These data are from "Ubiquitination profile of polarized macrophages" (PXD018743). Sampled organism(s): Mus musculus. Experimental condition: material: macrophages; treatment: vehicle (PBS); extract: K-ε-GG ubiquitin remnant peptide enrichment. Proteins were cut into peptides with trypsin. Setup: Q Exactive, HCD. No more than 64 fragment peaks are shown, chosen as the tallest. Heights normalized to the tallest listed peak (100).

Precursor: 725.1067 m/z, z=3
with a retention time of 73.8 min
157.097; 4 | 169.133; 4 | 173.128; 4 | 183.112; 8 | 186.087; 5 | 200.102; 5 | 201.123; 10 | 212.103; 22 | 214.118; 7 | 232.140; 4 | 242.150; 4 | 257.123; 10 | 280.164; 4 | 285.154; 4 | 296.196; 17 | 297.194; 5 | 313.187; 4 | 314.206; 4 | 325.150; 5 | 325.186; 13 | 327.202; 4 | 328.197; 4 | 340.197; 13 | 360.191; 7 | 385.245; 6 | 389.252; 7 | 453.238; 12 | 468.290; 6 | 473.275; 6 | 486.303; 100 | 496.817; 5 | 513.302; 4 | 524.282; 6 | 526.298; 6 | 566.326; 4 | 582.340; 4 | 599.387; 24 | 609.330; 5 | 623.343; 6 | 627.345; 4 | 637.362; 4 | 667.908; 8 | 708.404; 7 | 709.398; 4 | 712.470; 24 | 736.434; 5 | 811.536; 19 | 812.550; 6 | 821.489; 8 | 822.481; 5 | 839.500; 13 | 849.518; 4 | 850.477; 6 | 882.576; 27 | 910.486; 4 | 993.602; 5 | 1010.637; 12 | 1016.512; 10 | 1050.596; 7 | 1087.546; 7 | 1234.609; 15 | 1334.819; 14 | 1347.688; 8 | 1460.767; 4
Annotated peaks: internal GV 157.097, a2+ 173.128, b2-H2O+ 183.112, internal QG 186.087, internal AQ 200.102, b2+ 201.123, internal PN 212.103, internal GGV 214.118, internal IQ 242.150, internal AQG 257.123, b3-H2O+ 296.196, internal IAQ 313.187, b3+ 314.206, internal LPN 325.186, internal GGVL 327.202, internal PK[GG] 340.197, b4+ 385.245, y2+ 389.252, y3-H2O+ 468.290, y3+ 486.303, b5+ 513.302, internal PNIQA 524.282, y4+ 599.387, b7-H2O+ 609.330, b7+ 627.345, y11++ 667.908, b8-H2O+ 708.404, b8-NH3+ 709.398, y5+ 712.470, y6+ 811.536, b9-H2O+ 821.489, b9-NH3+ 822.481, b9+ 839.500, y7+ 882.576, y8-NH3+ 993.602, y8+ 1010.637, b11+ 1050.596, y11+ 1334.819
Possible sequences:
1. VTIAQGGVLPNIQAVLLPK[GG]K, probability 0.99
Modifications: a diglycine remnant of ubiquitin on K19
Molecular formula: C99H173N27O27
Monoisotopic mass: 2172.2994 Da
Precursor error: -0.5 ppm
Explained intensity: 75%
Bonds covered: 14 of 19
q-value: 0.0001
Residues the ladder does not order: V1-T2, V8-L9, P10-N11, K19-K20